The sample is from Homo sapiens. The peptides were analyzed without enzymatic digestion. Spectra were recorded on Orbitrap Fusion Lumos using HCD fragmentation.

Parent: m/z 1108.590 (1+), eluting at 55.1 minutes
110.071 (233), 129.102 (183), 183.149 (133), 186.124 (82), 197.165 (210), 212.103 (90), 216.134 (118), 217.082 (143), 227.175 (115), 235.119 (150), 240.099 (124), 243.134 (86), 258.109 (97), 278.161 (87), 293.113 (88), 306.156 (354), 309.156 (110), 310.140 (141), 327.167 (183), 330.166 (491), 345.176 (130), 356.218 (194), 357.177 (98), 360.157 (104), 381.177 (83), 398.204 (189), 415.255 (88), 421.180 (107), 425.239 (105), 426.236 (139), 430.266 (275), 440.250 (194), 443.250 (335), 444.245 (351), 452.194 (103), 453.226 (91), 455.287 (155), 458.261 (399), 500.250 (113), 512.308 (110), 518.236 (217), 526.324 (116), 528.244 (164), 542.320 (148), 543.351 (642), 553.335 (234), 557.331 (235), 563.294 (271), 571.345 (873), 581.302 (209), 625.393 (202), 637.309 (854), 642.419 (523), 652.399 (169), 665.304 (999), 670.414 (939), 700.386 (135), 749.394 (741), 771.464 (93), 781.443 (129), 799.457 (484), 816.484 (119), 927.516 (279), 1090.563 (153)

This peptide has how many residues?
It contains 9 residues.

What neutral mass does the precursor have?
The value is 1107.583 Da, the product of (m/z − 1.00728) and 1.

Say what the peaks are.
b2: 216.134
y2: 310.140
internal-SEL: 330.166
b3: 345.176
internal-ELL: 356.218
internal-VEQ: 357.177
a4: 430.266
b4-H2O: 440.250
internal-SELL: 443.250
internal-ELLV: 455.287
b4: 458.261
a5: 543.351
b5-H2O: 553.335
b5: 571.345
a6: 642.419
b6-H2O: 652.399
b6: 670.414
a7: 771.464
b7-H2O: 781.443
b7: 799.457
b8: 927.516

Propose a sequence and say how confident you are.
KSELLVEQY
Conf.: confident
Further peaks fit a co-eluting peptide: FPDPAHPNTL (1+), giving b3 360.157, y4 444.245, b5 528.244, y5 581.302, b6 665.304, y7 749.394